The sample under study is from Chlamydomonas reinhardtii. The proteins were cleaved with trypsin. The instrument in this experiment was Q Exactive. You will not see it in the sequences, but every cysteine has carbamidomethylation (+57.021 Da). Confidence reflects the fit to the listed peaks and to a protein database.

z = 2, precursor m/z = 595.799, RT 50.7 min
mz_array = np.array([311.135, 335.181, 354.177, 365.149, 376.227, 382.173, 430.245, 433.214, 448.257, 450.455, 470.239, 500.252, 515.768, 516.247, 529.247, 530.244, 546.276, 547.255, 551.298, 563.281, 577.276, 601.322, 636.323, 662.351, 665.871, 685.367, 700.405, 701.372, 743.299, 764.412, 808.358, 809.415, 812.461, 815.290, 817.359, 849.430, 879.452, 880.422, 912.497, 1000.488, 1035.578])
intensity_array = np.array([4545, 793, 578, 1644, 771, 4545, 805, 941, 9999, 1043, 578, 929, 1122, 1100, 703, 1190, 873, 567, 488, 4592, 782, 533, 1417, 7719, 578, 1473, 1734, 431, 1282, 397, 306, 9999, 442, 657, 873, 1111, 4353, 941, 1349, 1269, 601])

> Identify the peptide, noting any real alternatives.
(pyro)-QAQAFVDPGFK
Confidence in the match: high

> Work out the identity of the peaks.
311.135	b3
354.177	a4
365.149	b4-NH3
382.173	b4
430.245	y4-H2O
448.257	y4
529.247	b5
563.281	y5
662.351	y6
809.415	y7

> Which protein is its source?
Uncharacterized protein (CHLRE_16g680000v5, A8J3U9), residues 176 to 186.

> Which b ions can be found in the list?
b3, b4 and b5.